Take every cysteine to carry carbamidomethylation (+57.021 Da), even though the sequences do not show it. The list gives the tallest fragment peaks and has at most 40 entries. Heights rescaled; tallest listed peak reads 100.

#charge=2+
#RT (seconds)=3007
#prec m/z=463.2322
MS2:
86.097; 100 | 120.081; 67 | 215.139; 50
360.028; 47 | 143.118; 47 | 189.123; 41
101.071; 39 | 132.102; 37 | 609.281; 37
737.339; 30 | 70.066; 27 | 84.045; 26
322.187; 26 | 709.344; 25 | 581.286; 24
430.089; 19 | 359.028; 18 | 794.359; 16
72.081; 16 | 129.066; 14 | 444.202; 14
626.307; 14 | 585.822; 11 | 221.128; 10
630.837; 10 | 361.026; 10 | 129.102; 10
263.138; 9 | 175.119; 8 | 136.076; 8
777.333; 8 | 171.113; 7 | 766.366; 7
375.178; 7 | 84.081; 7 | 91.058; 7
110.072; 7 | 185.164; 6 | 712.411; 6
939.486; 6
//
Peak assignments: {"Imm-Q-NH3": 84.045, "Imm-L/I": 86.097, "Imm-Q": 101.071, "Imm-F": 120.081, "y1+": 132.102, "y2-H2O+": 171.113, "y2+": 189.123, "b3+": 375.178, "b4-H2O+": 444.202, "a5+": 581.286, "b5+": 609.281, "a6+": 709.344, "b6+": 737.339, "a7+": 766.366, "b7-NH3+": 777.333, "b7+": 794.359}
Peptide matches:
1. RSMSFQGI 95%
Mods: none
Molecular formula: C39H64N12O12S
Theoretical neutral mass: 924.4487 Da
Error: +1.2 ppm
Bonds covered: 4 of 7
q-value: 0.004
From protein: Desmoplakin (DSP, P15924)
Location: 2206-2213
Organism: Homo sapiens
Termini: one end was not made by the enzyme
Stretches of unproven order: R1-M3, S4-F5

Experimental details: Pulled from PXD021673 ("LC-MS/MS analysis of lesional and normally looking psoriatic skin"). The sample material stems from Homo sapiens. Sample conditions: material: healthy skin; clinical group: healthy volunteer. Enzymatic digestion was performed using trypsin. Mass spectrometer: Q Exactive. Fragmentation method: HCD.